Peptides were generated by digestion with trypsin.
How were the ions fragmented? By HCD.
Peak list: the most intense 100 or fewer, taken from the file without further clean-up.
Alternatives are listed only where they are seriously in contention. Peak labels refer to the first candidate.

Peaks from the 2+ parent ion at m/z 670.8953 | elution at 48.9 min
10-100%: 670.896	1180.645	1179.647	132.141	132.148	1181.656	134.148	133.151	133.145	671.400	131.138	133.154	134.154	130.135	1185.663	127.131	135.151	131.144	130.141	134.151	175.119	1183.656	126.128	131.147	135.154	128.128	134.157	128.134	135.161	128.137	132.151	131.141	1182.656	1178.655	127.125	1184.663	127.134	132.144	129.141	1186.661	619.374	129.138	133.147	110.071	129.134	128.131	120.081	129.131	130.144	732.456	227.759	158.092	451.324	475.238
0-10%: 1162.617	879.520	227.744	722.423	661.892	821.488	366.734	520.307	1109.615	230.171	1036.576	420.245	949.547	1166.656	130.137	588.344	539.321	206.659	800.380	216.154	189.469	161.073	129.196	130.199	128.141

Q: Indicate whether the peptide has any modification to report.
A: Yes, report a TMTpro tag on the N-terminus.

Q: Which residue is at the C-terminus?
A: Arginine, R.

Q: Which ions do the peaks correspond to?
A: 120.081 is imm. F, 126.128 is reporter, 127.125 is reporter, 127.131 is reporter, 127.134 is reporter, 128.128 is reporter, 128.131 is reporter, 128.134 is reporter, 128.137 is reporter, 128.141 is reporter, 129.131 is reporter, 129.134 is reporter, 129.138 is reporter, 129.141 is reporter, 130.135 is reporter, 130.137 is reporter, 130.141 is reporter, 130.144 is reporter, 131.138 is reporter, 131.141 is reporter, 131.144 is reporter, 131.147 is reporter, 132.141 is reporter, 132.144 is reporter, 132.148 is reporter, 132.151 is reporter, 133.145 is reporter, 133.147 is reporter, 133.151 is reporter, 133.154 is reporter, 134.148 is reporter, 134.151 is reporter, 134.154 is reporter, 134.157 is reporter, 135.151 is reporter, 135.154 is reporter, 135.161 is reporter, 158.092 is y1-NH3, 175.119 is y1, 520.307 is b2, 619.374 is b3, 661.892 is p-H2O++, 670.896 is p++, 671.400 is p++ isotope, 722.423 is y6, 732.456 is b4, 821.488 is y7, 879.520 is b5, 949.547 is y8, 1166.656 is b8

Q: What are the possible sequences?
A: [TMTpro]-SQVLFSVTR [99%]

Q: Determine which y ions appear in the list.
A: y1, y6, y7 and y8.

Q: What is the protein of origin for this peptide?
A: Chondroitin sulfate proteoglycan 4 (CSPG4, Q6UVK1), residues 466 to 474.

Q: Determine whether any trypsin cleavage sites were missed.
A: Count: 0.